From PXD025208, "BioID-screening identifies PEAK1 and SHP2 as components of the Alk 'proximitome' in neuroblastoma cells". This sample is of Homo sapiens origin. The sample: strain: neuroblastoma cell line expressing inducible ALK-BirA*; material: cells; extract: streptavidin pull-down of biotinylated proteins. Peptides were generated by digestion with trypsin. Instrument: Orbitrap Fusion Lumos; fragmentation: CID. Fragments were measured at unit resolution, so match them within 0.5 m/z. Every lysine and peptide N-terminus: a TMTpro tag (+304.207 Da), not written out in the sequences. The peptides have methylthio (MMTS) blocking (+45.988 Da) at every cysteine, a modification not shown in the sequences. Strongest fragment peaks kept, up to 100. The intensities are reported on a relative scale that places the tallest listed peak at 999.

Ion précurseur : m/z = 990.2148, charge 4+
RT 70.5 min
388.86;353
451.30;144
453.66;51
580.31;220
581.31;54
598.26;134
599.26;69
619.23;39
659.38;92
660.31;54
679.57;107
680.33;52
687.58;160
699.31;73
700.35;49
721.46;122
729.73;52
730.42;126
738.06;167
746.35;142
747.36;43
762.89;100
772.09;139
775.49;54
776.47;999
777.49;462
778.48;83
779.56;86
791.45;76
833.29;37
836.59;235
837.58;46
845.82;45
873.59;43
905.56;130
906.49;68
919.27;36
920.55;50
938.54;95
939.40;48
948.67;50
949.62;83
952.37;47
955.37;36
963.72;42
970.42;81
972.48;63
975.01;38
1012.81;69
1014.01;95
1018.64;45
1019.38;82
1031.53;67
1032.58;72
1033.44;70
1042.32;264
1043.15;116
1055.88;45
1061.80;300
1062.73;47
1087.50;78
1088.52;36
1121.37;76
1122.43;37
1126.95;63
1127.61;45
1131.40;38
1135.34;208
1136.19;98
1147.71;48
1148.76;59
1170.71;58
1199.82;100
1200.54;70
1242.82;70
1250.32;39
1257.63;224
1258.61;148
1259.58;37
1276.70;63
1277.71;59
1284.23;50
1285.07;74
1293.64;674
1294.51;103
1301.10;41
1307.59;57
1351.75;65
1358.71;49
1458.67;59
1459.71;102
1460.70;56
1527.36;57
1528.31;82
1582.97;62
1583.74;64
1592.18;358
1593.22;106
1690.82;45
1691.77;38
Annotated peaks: nothing assigned
Match: no confident match
Precursor neutral mass: 3956.830 Da